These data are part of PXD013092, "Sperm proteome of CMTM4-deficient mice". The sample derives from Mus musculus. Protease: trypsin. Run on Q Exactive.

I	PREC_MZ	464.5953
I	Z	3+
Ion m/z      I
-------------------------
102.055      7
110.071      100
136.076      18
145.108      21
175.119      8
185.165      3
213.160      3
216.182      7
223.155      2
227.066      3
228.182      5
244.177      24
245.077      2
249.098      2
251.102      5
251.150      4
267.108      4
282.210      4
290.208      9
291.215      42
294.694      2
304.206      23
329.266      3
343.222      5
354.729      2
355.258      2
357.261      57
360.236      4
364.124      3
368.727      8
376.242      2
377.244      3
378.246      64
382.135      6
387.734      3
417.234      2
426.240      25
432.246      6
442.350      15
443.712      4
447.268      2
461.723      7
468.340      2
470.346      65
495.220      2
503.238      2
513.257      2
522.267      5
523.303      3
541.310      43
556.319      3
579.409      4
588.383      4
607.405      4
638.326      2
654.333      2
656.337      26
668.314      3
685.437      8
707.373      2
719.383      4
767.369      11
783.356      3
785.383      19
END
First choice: [iTRAQ4plex]-VILHEDYSK[iTRAQ4plex] (99%)
Modifications: an iTRAQ 4-plex tag on the N-terminus and an iTRAQ 4-plex tag on K9
Calculated monoisotopic mass: 1390.7700 Da
Precursor mass error: -4.3 ppm
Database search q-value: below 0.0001
Order not shown by the fragments: none
Ions assigned: immonium E = 102.055, immonium H = 110.071, immonium Y = 136.076, intact tag = 145.108, a1 = 216.182, internal-LH-CO = 223.155, internal-ED-H2O = 227.066, b1 = 244.177, internal-ED = 245.077, internal-HE-H2O = 249.098, internal-YS = 251.102, internal-LH = 251.150, internal-HE = 267.108, y1 = 291.215, b4++ = 304.206, a2 = 329.266, b2 = 357.261, y2-H2O = 360.236, internal-HED-H2O = 364.124, b5++ = 368.727, y2 = 378.246, internal-HED = 382.135, b6-H2O++ = 417.234, b6++ = 426.240, a3 = 442.350, y6++ = 461.723, b3 = 470.346, internal-LHED = 495.220, y3-H2O = 523.303, y3 = 541.310, a4 = 579.409, b4 = 607.405, y4-H2O = 638.326, y4 = 656.337, y5-H2O = 767.369, y5 = 785.383